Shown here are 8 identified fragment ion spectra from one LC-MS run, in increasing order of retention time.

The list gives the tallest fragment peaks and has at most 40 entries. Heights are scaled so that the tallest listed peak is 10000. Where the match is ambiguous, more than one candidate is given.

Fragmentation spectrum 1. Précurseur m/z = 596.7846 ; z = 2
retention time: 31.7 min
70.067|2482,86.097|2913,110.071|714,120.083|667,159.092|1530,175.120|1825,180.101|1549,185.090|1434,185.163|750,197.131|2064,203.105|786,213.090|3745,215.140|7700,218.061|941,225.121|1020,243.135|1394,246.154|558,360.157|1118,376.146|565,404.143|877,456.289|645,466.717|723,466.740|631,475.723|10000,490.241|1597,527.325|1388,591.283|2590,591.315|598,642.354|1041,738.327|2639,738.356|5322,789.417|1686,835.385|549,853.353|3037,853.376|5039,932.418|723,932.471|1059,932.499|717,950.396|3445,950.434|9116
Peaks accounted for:
- y1 +R, 175.12
- y2 +A, 246.15
- y4 +PI, 456.29
- y5 +A, 527.33
- y6 +D, 642.35
- y7 +F, 789.42
- b2 +C[Carbamidomethyl]G, 218.06
- b3 +W, 404.14
- a3, 376.15
- immonium P, 70.07
- immonium L/I, 86.10
- immonium F, 120.08
- immonium W, 159.09
Ranking:
1) C[Carbamidomethyl]GWFDAPIAR, confident, 98%
Monoisotopic mass: 1191.5495 Da | Precursor error: +4.3 ppm | Explained intensity: 20% | Protein's organism: Streptomyces globisporus
Likely co-fragmented peptide: ELPDFTWER, charge 2, m/z 596.78; its peaks: y3 490.24, y4 591.28, y5 738.36, y6 853.38, y7 950.43

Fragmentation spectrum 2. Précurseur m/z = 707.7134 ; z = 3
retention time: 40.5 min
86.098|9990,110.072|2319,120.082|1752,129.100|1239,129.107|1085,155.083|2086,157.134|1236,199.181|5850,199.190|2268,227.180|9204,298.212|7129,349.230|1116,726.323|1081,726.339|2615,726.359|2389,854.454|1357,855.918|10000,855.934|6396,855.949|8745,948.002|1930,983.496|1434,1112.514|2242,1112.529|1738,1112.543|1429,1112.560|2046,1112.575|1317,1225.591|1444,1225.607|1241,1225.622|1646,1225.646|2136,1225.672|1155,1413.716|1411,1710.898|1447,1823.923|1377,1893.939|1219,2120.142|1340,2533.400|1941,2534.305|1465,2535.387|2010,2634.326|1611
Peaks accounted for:
- y6, 726.36
- y7 +K, 854.45
- y8 +E, 983.50
- y9 +E, 1112.54
- y10 +I, 1225.62
- y15^2, 855.93
- y16 +I, 1823.92
- y17^2 +A, 948.00
- b3 +ILA, 298.21
- a2, 199.18
- immonium L/I, 86.10
Ranking:
1) ILAIPGMSLIEEKPYAGYR, probable, 90%
Monoisotopic mass: 2120.1340 Da | Precursor error: -7.4 ppm | Explained intensity: 37%

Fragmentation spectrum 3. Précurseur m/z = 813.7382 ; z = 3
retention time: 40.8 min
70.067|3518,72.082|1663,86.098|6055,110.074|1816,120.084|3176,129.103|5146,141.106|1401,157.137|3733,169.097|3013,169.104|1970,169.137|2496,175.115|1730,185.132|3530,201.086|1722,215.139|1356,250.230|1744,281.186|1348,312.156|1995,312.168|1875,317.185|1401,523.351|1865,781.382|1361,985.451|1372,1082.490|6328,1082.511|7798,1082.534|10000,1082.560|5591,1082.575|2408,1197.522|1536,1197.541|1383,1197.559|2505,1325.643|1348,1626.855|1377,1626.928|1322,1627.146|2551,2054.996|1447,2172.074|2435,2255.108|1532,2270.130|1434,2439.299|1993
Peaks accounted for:
- y5^2, 312.16
- y7 +GT, 781.38
- y10 +PGF, 1082.53
- y11 +D, 1197.56
- y12 +K, 1325.64
- y20, 2172.07
- b2 +AP, 169.10
- immonium P, 70.07
- immonium V, 72.08
- immonium L/I, 86.10
Ranking:
1) APVDTAIDFALKDPGFGTGLYDR, probable, 90%
Monoisotopic mass: 2438.2118 Da | Precursor error: -7.8 ppm | Explained intensity: 31%

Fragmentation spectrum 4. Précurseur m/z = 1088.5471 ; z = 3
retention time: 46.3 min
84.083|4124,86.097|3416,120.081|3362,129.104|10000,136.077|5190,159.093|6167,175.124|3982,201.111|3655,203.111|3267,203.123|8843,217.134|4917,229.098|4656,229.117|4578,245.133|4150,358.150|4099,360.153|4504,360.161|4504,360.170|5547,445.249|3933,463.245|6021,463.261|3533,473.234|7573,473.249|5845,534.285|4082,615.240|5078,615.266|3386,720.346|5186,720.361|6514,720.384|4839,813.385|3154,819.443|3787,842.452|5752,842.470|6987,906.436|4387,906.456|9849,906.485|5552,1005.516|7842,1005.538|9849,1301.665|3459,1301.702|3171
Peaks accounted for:
- y5, 463.25
- y6 +A, 534.29
- y7 +W, 720.36
- y8 +V, 819.44
- y9 +S, 906.46
- y10 +V, 1005.54
- b3 +MVE, 360.16
- b4 +L, 473.25
- b7 +LKQ, 842.47
- b11, 1301.70
- y5-18, 445.25
- a2, 203.12
- PM internal, 229.10
- VE internal, 229.12
- PMEEQ internal, 615.24
- immonium L/I, 86.10
- immonium F, 120.08
- immonium Y, 136.08
- immonium W, 159.09
Ranking:
1) MVELLKQPQYAPFPMEEQVVSVWAGTTGK, probable, 90%
Monoisotopic mass: 3262.6406 Da | Precursor error: -6.5 ppm | Explained intensity: 51% | Protein's organism: Streptomyces globisporus

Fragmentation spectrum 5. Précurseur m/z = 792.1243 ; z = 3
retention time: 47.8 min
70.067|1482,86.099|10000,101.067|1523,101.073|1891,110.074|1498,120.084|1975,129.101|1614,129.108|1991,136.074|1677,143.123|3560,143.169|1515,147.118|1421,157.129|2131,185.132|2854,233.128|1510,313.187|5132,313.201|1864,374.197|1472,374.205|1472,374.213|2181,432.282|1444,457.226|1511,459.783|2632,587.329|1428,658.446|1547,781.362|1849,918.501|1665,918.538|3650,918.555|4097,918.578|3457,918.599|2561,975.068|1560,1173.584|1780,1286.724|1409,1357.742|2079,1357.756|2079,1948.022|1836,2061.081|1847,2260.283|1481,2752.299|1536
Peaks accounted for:
- y4, 432.28
- y6 +LI, 658.45
- y8 +PY, 918.56
- y8^2, 459.78
- y16^2, 918.50
- y17^2 +L, 975.07
- b2 +IA, 185.13
- b3 +Q, 313.19
- b11, 1286.72
- b12 +A, 1357.74
- y1-18, 129.10
- PYL internal, 374.21
- immonium P, 70.07
- immonium L/I, 86.10
- immonium Y, 136.07
Ranking:
1) IAQILAIRDYEAVPYLILATK, probable, 90%
Monoisotopic mass: 2373.3672 Da | Precursor error: -6.8 ppm | Explained intensity: 45% | Protein's organism: Streptomyces globisporus

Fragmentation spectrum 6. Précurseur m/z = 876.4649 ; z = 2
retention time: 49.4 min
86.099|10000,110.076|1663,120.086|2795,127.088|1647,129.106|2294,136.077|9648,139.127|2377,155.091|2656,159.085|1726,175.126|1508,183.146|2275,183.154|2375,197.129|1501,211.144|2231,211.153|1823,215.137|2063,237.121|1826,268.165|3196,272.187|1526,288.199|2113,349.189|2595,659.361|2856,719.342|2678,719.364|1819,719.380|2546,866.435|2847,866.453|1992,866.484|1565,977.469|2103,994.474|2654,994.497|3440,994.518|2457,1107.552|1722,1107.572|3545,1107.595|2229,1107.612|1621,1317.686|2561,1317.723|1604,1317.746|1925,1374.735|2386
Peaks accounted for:
- y3 +AMK, 349.19
- y7, 719.38
- y8 +F, 866.45
- y9 +Q, 994.50
- y10 +L, 1107.60
- y12 +PL, 1317.72
- y12^2, 659.36
- y13 +G, 1374.74
- b2 +IT, 215.14
- y9-17, 977.47
- b2-18, 197.13
- PL internal, 211.14
- GPL internal, 268.17
- immonium L/I, 86.10
- immonium Y, 136.08
Ranking:
1) ITYGPLLQFALADAMK, confident, 99%
Monoisotopic mass: 1750.9328 Da | Precursor error: -10.0 ppm | Explained intensity: 48% | Protein's organism: Streptomyces globisporus

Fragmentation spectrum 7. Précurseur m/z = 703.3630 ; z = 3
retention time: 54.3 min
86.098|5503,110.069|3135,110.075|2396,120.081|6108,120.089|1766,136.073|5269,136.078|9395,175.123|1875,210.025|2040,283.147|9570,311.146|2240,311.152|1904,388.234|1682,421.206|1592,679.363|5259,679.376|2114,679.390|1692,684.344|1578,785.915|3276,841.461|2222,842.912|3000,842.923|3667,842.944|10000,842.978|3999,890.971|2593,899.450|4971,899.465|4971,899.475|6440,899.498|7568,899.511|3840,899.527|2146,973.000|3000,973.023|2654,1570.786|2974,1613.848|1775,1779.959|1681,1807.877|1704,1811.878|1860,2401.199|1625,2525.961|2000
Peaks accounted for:
- y3 +RGR, 388.23
- y11^2, 679.36
- y13^2 +NV, 785.92
- y14^2 +N, 842.94
- y15^2 +L, 899.48
- y16^2 +F, 973.02
- y7-17, 841.46
- y15-18, 1779.96
- y15-17^2, 890.97
- a2, 283.15
- immonium L/I, 86.10
- immonium F, 120.08
- immonium Y, 136.08
Ranking:
1) YFLNNVAEWILELDRGR, probable, 90%
Monoisotopic mass: 2107.0851 Da | Precursor error: -8.5 ppm | Explained intensity: 46% | Protein's organism: Streptomyces globisporus

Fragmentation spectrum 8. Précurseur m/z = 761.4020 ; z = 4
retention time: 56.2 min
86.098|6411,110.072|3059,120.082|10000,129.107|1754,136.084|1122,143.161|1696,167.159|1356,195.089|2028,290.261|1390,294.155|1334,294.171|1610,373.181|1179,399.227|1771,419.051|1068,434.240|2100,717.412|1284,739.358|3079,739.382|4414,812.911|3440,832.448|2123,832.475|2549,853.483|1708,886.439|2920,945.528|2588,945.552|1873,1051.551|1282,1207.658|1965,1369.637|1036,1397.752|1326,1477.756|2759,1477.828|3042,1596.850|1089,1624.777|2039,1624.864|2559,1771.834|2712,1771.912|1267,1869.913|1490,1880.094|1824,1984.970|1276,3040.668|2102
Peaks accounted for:
- y3 +TWK, 434.24
- y7, 832.45
- y8 +L, 945.55
- b2 +HG, 195.09
- b3 +V, 294.16
- b14, 1477.76
- b14^2, 739.38
- b15 +F, 1624.78
- b15^2, 812.91
- b16^2 +F, 886.44
- b18 +VN, 1984.97
- TDR internal, 373.18
- LDLG internal, 399.23
- immonium L/I, 86.10
- immonium H, 110.07
- immonium F, 120.08
Ranking:
1) HGVLTDRPGTLTNDFFVNLLDLGITWK, probable, 90%
Monoisotopic mass: 3041.5975 Da | Precursor error: -6.1 ppm | Explained intensity: 53% | Protein's organism: Streptomyces globisporus

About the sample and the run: Material from Streptomyces globisporus was analysed. Streptomyces isolates from the rhizosphere of wild medicinal plants are screened for novel bioactive compounds, with shotgun proteomics used to support discovery and characterization. Isolates were grown in ISP-4 broth for three days and their intracellular proteins were profiled. Mycelium sonicated in ammonium bicarbonate, TCA/acetone precipitation, DTT reduction, iodoacetamide alkylation, trypsin/LysC digestion; microflow C18 LC (90 min gradient) on a TripleTOF 5600, positive ESI, data-dependent acquisition. Recorded for this sample: material: mycelium; setting: rhizosphere isolate of wild medicinal plants; medium: ISP-4 broth; time: 3 days growth; extract: intracellular proteins, tryptic digest. The proteins underwent trypsin digestion. MS instrument: TripleTOF 5600.